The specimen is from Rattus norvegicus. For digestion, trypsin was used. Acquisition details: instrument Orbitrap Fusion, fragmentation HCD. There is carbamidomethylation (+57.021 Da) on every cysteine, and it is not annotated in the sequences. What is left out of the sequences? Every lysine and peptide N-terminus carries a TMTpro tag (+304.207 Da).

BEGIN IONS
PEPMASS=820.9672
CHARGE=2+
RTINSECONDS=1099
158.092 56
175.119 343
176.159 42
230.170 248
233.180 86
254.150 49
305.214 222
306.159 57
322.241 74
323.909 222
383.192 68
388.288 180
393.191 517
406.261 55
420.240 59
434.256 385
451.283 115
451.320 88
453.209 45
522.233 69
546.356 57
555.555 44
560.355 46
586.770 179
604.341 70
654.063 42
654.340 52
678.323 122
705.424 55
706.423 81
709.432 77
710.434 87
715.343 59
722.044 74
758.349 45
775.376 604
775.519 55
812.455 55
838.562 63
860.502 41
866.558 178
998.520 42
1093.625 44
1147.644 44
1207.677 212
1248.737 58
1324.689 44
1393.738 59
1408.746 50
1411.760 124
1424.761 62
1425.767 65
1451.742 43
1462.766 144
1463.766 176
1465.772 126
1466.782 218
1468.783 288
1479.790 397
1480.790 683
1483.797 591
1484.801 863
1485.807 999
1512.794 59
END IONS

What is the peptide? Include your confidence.
EKPGVESMR (0.99)

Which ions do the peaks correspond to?
mz,ion
158.092,y1-NH3
175.119,y1
254.150,PGV internal
305.214,whole tag
306.159,y2
383.192,PGVE internal
393.191,y3
406.261,a1
434.256,b1
522.233,y4
560.355,b5²⁺
604.341,y8²⁺
678.323,y6
758.349,y7-NH3
775.376,y7
812.455,prec-NH3²⁺
838.562,a2
866.558,b2
1207.677,y8
1248.737,b6

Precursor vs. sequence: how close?
The calculated m/z comes out at 820.9679, for an error of -0.9 ppm.

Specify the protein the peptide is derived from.
Nck-associated protein 1 (Nckap1, P55161), residues 658 to 666.